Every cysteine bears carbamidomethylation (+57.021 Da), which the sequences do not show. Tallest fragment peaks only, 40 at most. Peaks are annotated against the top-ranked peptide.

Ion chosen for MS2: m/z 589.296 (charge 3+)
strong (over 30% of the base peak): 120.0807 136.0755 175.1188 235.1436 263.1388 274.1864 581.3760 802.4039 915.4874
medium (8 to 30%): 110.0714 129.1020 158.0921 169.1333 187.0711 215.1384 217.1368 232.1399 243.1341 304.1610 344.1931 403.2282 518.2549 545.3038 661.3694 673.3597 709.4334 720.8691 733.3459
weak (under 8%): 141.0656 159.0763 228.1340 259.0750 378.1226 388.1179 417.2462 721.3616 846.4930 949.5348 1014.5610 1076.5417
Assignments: 175.12: y1 +R; 274.19: y2 +V; 581.38: y5 +PPL; 709.43: y6 +Q; 846.49: y7 +H; 1076.54: y9 +DD; 158.09: y1-NH3; 217.14: a2; 110.07: Imm-H
Suggested sequence: IMQM[Oxidation]AVDDHQPPLVR (prob. 65%); else IM[Oxidation]QMAVDDHQPPLVR (prob. 20%)
Precursor neutral mass: 1764.866 Da

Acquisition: enzyme=trypsin. Fragment spectra were generated by HCD and measured on Q Exactive.